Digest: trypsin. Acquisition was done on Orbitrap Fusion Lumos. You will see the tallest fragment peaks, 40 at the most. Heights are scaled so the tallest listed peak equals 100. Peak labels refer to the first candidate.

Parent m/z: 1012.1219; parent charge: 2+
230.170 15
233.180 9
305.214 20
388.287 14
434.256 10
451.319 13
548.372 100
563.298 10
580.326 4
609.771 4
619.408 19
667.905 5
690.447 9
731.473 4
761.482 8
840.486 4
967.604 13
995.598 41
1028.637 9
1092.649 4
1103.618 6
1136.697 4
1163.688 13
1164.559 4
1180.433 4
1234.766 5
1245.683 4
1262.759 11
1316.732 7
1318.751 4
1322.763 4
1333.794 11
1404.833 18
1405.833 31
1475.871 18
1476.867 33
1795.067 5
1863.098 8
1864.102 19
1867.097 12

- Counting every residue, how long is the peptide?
  11 residues long.

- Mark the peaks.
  {"451.319": "y1+ +K[+304.2071]", "548.372": "y2+ +P", "619.408": "y3+ +A", "690.447": "y4+ +A", "761.482": "y5+ +A", "1028.637": "y8+ +PAV", "434.256": "b1+ +[+304.2071]-E", "563.298": "b2+ +E", "995.598": "b3+ +K[+304.2071]", "1092.649": "b4+ +P", "1163.688": "b5+ +A", "1262.759": "b6+ +V", "1333.794": "b7+ +A", "1404.833": "b8+ +A", "1475.871": "b9+ +A", "967.604": "a3+", "1234.766": "a6+", "305.214": "tag ion"}

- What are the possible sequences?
  [+304.2071]-EEK[+304.2071]PAVAAAPK[+304.2071], very high, 99%

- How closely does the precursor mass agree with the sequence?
  Error in ppm: -0.1 (calculated m/z 1012.1220).

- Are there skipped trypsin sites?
  Zero.

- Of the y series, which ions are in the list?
  y1, y2, y3, y4, y5 and y8.

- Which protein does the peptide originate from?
  Alpha-crystallin B chain (Cryab, P23927), residues 164 to 174.